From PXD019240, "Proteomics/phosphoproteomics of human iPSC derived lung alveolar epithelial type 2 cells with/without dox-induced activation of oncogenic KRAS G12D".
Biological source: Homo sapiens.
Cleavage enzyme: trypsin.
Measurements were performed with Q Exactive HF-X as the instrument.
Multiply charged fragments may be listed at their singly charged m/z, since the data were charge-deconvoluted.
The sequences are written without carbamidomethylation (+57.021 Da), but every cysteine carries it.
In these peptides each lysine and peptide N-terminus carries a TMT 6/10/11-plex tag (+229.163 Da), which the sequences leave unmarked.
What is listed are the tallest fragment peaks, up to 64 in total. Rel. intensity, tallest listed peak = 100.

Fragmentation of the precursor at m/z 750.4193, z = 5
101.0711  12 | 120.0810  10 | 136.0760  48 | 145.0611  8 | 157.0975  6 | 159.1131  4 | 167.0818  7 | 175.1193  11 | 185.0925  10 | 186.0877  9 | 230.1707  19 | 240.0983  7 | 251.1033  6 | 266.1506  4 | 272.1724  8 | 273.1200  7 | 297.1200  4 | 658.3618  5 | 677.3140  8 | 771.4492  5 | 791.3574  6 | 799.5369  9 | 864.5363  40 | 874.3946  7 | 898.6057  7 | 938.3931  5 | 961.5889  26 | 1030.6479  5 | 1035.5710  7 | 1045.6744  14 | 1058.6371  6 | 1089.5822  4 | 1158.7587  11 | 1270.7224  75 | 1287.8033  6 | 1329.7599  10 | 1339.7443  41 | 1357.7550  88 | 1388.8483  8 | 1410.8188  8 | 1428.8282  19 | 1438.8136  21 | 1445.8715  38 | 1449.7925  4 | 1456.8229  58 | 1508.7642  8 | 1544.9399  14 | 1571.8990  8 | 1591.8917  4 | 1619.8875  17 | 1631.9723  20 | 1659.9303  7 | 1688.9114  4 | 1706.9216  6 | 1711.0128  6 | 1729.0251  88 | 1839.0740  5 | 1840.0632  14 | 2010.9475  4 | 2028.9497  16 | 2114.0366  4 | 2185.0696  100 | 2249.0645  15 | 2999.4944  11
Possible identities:
  KYGGPPPDSVYSGQQPSVGTEIFVGKIPR, high
Mods: only the fixed ones
Calculated mass: 3747.0604 Da
Error: -0.1 ppm
Species: Homo sapiens
Observed mass: 3747.060 Da
Residues whose order the peaks leave open: K1-G4, P7-D8, G13-Q15, G25-I27
Peak annotations:
101.0711  12 (immonium Q) | 120.0810  10 (immonium F) | 136.0760  48 (immonium Y) | 145.0611  8 (int(SG)) | 157.0975  6 (int(VG)) | 159.1131  4 (?) | 167.0818  7 (int(PS-H2O)) | 175.1193  11 (y1) | 185.0925  10 (int(PS)) | 186.0877  9 (int(GQ)) | 230.1707  19 (intact tag) | 240.0983  7 (?) | 251.1033  6 (int(YS)) | 266.1506  4 (?) | 272.1724  8 (y2) | 273.1200  7 (int(SGQ)) | 297.1200  4 (?) | 658.3618  5 (?) | 677.3140  8 (?) | 771.4492  5 (?) | 791.3574  6 (?) | 799.5369  9 (y5) | 864.5363  40 (b4) | 874.3946  7 (?) | 898.6057  7 (y6) | 938.3931  5 (?) | 961.5889  26 (b5) | 1030.6479  5 (a6) | 1035.5710  7 (?) | 1045.6744  14 (y7) | 1058.6371  6 (b6) | 1089.5822  4 (?) | 1158.7587  11 (y8) | 1270.7224  75 (b8) | 1287.8033  6 (y9) | 1329.7599  10 (a9) | 1339.7443  41 (b9-H2O) | 1357.7550  88 (b9) | 1388.8483  8 (y10) | 1410.8188  8 (?) | 1428.8282  19 (a10) | 1438.8136  21 (b10-H2O) | 1445.8715  38 (y11) | 1449.7925  4 (?) | 1456.8229  58 (b10) | 1508.7642  8 (?) | 1544.9399  14 (y12) | 1571.8990  8 (?) | 1591.8917  4 (a11) | 1619.8875  17 (b11) | 1631.9723  20 (y13) | 1659.9303  7 (?) | 1688.9114  4 (b12-H2O) | 1706.9216  6 (b12) | 1711.0128  6 (y14-H2O) | 1729.0251  88 (y14) | 1839.0740  5 (y15-H2O) | 1840.0632  14 (y15-NH3) | 2010.9475  4 (?) | 2028.9497  16 (?) | 2114.0366  4 (?) | 2185.0696  100 (?) | 2249.0645  15 (?) | 2999.4944  11 (?)